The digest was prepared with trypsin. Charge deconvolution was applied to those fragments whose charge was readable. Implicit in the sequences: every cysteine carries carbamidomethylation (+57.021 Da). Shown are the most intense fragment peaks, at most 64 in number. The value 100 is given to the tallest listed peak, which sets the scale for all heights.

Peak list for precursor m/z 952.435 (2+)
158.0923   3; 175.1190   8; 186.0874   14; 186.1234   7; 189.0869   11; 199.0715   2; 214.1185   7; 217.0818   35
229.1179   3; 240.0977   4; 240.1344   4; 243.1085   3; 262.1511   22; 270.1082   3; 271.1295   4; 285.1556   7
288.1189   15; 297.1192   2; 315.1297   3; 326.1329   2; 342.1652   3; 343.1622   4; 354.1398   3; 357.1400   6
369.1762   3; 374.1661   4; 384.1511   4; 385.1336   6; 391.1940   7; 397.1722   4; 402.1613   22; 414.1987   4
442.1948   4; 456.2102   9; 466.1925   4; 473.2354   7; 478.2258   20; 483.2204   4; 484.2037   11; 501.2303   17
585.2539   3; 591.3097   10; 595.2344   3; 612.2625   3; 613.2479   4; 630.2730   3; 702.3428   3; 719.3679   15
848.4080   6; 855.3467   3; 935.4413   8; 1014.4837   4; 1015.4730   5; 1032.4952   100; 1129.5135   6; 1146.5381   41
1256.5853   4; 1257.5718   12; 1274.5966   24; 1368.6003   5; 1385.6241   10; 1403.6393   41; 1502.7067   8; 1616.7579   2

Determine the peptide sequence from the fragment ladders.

A precursor at m/z 952.435 with charge 2+ means a neutral mass of 1902.855 Da.

The y ladder begins at 19.018 (water plus a proton) and is read from the C-terminus:
y1 175.1190: +156.1012 = R
y2 262.1511: +87.0321 = S
y3 391.1940: +129.0429 = E
y4 478.2258: +87.0318 = S
y5 591.3097: +113.0839 = L/I
y6 719.3679: +128.0582 = Q
y7 848.4080: +129.0401 = E
y8 935.4413: +87.0333 = S
y9 1032.4952: +97.0539 = P
y10 1146.5381: +114.0429 = N
y11 1274.5966: +128.0585 = Q
y12 1403.6393: +129.0427 = E
y13 1502.7067: +99.0674 = V
y14 1616.7579: +114.0512 = N
Delta mass, final y ion to intact peptide (MH+): 287.10 = a gap that this step does not resolve

Take a proton (1.007) as the start and read the b series from the N-terminus:
b2 217.0818: +216.0745 = tentatively D + T, or E + S, order unknown
b3 288.1189: +71.0371 = A
b4 402.1613: +114.0424 = N
b5 501.2303: +99.0690 = V
b6 630.2730: +129.0427 = E

Combined: <gap 216.0745>ANVEQNPSEQLSESR. These steps give only the mass of each gap. L stands for leucine or isoleucine, which have the same mass.

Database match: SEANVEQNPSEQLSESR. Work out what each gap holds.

Gap 216.0745 -> SE (216.075)
Calculated mass 1902.856 Da; observed 1902.855 Da.

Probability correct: 99%
Fragment assignments: 1032.4952: y9; 1403.6393: y12; 1146.5381: y10; 217.0818: b2; 1274.5966: y11; 262.1511: y2; 402.1613: b4; 478.2258: y4; 501.2303: b5; 288.1189: b3; 719.3679: y6; 186.0874: int. AN; 1257.5718: y11-NH3; 484.2037: b5-NH3; 189.0869: a2; 591.3097: y5; 1385.6241: y12-H2O; 1502.7067: y13; 935.4413: y8; 175.1190: y1; 186.1234: int. NV-CO; 473.2354: a5; 214.1185: int. NV; 285.1556: int. ANV; 391.1940: y3; 385.1336: b4-NH3; 848.4080: y7; 1129.5135: y10-NH3; 1015.4730: y9-NH3; 414.1987: int. EANV; 384.1511: b4-H2O; 613.2479: b6-NH3; 343.1622: int. NVE; 1014.4837: y9-H2O; 374.1661: y3-NH3; 442.1948: int. PSEQ; 483.2204: b5-H2O; 1256.5853: y11-H2O; 270.1082: b3-H2O; 630.2730: b6; 855.3467: b8-NH3; 702.3428: y6-NH3; 229.1179: int. VE; 158.0923: y1-NH3; 315.1297: int. EAN; 243.1085: int. QN; 612.2625: b6-H2O; 199.0715: b2-H2O; 297.1192: int. EAN-H2O; 1616.7579: y14